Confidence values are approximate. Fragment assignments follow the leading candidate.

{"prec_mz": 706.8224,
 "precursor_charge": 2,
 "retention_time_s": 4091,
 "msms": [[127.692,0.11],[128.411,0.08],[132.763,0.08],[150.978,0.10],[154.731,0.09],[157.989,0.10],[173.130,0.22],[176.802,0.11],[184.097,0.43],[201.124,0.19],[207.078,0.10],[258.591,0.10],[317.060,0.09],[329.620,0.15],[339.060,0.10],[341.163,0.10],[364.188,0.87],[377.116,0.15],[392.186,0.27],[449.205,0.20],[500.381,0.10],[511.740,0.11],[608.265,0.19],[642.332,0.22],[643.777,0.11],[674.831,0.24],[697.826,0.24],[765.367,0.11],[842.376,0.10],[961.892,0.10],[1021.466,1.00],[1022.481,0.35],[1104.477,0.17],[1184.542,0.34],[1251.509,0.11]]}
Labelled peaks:
201.124: a1
364.188: a2
392.186: b2
449.205: b3
511.740: b8++
674.831: parent-CH4SO++
697.826: parent-H2O++
1021.466: y9
1022.481: b8
1184.542: y10
ID: K(+100.02)YGLNQM(+15.99)ADEK
Est. probability: 0.90
Modifications: succinylation on K1 and oxidation on M7
Chemical formula: C59H93N15O23S
Theoretical neutral mass: 1411.6289 Da
Error: +0.9 ppm
Bonds covered: 4 of 10
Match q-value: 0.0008
From protein: Plasma membrane ATPase 1 (PMA1, P05030)
Location: 99-109
Protein's organism: Saccharomyces cerevisiae
Precursor neutral mass: 1411.630 Da

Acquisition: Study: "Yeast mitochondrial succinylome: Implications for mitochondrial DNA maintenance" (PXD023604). Species: Saccharomyces cerevisiae. The sample: material: mitochondria (mitoplasts); genotype: wild type; extract: anti-succinyllysine enrichment. Cleavage enzyme: trypsin. Acquisition: HCD on LTQ Orbitrap Elite.